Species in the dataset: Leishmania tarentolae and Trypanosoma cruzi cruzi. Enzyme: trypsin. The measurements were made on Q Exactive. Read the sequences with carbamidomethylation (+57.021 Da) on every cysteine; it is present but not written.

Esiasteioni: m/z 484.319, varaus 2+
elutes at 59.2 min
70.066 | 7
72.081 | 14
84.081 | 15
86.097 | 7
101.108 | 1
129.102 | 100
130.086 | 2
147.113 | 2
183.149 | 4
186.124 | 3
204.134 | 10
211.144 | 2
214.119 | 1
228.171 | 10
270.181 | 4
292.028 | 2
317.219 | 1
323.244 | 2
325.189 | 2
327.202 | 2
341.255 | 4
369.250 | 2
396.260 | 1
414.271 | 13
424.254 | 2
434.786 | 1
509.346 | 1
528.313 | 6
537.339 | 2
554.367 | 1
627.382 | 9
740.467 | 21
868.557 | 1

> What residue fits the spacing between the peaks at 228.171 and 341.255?
The gap comes to 113.084. The residue that fits is leucine or isoleucine (L/I), residue mass 113.084.

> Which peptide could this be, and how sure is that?
VKLVNPIGK
Estimated probability: 99%
Alternative assignments: none close

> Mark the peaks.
{"y1": 147.113, "y2": 204.134, "y3": 317.219, "y4": 414.271, "y5": 528.313, "y6": 627.382, "y7": 740.467, "y8": 868.557, "y8++": 434.786, "b2": 228.171, "b3": 341.255, "b5": 554.367, "y1-H2O": 129.102, "y1-NH3": 130.086, "y2-H2O": 186.124, "y4-H2O": 396.260, "b2-NH3": 211.144, "b3-H2O": 323.244, "b5-NH3": 537.339, "internal-VN": 214.119, "internal-NPI": 325.189, "internal-LVN": 327.202, "internal-LVNP": 424.254, "imm(P)": 70.066, "imm(V)": 72.081, "imm(K-NH3)": 84.081, "imm(L/I)": 86.097, "imm(K)": 101.108}